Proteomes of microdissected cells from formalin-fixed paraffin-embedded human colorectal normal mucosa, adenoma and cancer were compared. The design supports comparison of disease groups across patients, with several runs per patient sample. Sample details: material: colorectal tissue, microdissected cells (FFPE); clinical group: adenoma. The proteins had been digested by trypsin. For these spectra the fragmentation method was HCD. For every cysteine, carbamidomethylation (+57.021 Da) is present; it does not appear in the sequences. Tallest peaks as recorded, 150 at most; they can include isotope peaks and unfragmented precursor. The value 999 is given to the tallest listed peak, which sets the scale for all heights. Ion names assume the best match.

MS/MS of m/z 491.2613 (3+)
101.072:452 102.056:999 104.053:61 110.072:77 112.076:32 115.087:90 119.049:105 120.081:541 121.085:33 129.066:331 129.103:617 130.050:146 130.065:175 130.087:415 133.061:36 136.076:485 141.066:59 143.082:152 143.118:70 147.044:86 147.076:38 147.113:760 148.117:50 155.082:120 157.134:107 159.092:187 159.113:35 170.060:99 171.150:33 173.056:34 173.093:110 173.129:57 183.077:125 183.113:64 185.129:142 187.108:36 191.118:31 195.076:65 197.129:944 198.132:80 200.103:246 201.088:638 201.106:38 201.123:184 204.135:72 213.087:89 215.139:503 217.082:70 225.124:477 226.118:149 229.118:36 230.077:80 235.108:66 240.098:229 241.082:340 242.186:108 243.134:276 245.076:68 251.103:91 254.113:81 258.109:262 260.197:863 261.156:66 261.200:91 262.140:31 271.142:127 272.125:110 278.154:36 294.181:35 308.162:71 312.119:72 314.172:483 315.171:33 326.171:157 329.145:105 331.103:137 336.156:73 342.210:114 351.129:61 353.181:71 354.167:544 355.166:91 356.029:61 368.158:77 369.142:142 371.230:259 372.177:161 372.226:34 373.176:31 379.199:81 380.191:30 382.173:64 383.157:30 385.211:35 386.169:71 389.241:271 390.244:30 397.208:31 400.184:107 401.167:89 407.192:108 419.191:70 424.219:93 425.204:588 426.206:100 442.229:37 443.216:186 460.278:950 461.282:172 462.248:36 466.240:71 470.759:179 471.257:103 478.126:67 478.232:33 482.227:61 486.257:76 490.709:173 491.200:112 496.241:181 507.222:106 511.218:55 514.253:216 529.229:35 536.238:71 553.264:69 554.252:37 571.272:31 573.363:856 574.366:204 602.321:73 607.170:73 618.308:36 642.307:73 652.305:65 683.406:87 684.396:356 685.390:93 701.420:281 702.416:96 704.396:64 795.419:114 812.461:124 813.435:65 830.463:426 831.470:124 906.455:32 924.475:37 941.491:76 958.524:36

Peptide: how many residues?
13 residues in total.

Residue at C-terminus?
K (lysine).

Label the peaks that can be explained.
y1 at 147.113, y2 at 260.197, y3 at 389.241, y4 at 460.278, y5 at 573.363, y6 at 701.420, y7 at 830.463, y8 at 958.524, b2 at 243.134, b3 at 372.177, b4 at 443.216, b5 at 514.253, b6 at 642.307, y1-18 at 129.103, y1-17 at 130.087, y2-18 at 242.186, y3-18 at 371.230, y6-18 at 683.406, y6-17 at 684.396, y6-18^2 at 342.210, y7-17 at 813.435, y8-17 at 941.491, y8-18^2 at 470.759, b2-18 at 225.124, b3-18 at 354.167, b4-18 at 425.204, b5-18 at 496.241, a1 at 102.056, a2 at 215.139, a5 at 486.257, int. AA-28 at 115.087, int. AA at 143.082, int. LA-28 at 157.134, int. EA-28 at 173.093, int. EA-18 at 183.077, int. LA at 185.129, int. AQ at 200.103, int. EA at 201.088, int. QE-18 at 240.098, int. EAA-18 at 254.113, int. QE at 258.109, int. AAQ at 271.142, int. EAA at 272.125, int. LEA at 314.172, int. AQE at 329.145, int. QEQ-18 at 368.158, int. LEAA at 385.211, int. QEQ at 386.169, int. EAAQ at 400.184, int. EQLA at 442.229, immonium Q at 101.072, y1 iso1 at 148.117, int. AQ iso1 at 201.106, y2 iso1 at 261.200, y3 iso1 at 390.244, b4-18 iso1 at 426.206, y4 iso1 at 461.282, y8-18^2 iso1 at 471.257, y5 iso1 at 574.366, y7 iso1 at 831.470

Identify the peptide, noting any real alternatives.
ELEAAQEQLAELK, very high, 99%

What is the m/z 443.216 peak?
m/z 443.216 is assigned as b4, that is, the first 4 residues (ELEA), charge 1+.

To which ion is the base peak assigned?
mz=102.056; ion=a1; description=the first residue (E), charge 1+, minus CO

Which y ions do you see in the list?
y1, y2, y3, y4, y5, y6, y7 and y8.

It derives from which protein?
GRIP and coiled-coil domain-containing protein 1 (GCC1, Q96CN9), residues 516 to 528.